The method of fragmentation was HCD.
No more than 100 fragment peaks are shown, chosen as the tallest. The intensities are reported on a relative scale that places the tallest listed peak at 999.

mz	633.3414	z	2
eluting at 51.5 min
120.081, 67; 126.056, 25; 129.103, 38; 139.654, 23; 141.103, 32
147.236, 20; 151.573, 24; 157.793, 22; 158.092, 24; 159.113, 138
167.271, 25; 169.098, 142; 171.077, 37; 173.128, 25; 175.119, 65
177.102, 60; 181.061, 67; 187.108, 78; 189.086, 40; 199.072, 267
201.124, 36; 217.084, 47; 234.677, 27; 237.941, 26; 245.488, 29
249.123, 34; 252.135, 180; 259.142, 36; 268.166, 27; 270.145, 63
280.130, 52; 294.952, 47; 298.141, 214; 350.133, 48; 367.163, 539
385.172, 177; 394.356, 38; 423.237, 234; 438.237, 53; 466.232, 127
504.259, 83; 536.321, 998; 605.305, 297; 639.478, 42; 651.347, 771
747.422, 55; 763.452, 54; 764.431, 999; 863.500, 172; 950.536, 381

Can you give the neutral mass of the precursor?
Evaluating 2 × (m/z − 1.00728) gives 1264.668 Da.

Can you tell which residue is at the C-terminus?
Arginine, written R.

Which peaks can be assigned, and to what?
175.119: y1
423.237: y3
536.321: y4
651.347: y5
764.431: y6
863.500: y7
950.536: y8
217.084: b2
158.092: y1-NH3
259.142: y2-NH3
199.072: b2-H2O
298.141: b3-H2O
385.172: b4-H2O
189.086: a2
159.113: int. SV-CO
169.098: int. SV-H2O
187.108: int. SV
249.123: int. FT
120.081: imm F

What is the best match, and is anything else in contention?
{"ESVSVLN(+0.98)LFTR": 0.99}

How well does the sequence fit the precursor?
Theoretical m/z 633.3404; mass error +1.5 ppm.